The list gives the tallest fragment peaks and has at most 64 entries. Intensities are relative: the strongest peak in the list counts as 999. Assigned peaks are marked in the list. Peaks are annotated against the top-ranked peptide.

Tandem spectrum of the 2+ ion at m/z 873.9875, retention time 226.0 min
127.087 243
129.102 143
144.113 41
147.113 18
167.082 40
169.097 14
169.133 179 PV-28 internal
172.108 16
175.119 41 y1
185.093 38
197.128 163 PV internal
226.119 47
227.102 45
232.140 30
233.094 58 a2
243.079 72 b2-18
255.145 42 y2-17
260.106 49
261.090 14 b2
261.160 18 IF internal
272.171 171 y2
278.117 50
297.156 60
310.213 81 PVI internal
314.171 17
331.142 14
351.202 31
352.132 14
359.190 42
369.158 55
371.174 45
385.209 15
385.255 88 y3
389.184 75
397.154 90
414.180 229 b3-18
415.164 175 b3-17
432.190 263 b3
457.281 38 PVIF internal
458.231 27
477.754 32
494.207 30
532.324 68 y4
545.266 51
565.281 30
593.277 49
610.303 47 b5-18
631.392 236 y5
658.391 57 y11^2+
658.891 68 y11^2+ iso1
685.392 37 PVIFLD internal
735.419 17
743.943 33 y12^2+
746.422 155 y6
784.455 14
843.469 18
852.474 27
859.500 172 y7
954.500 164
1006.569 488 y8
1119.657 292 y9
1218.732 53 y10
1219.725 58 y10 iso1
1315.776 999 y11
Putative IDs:
* EMK(+43.01)PVIFLDVFLPR 80%
* (+43.01)-EMKPVIFLDVFLPR 20%
From protein: DNA-dependent protein kinase catalytic subunit (PRKDC, P78527)
Residues: 900-913
Organism: Homo sapiens
Measured neutral mass: 1745.960 Da

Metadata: Species: Homo sapiens. Sample conditions: strain: LoVo. The peptides come from proteins digested with trypsin. MS2 fragmentation method: HCD.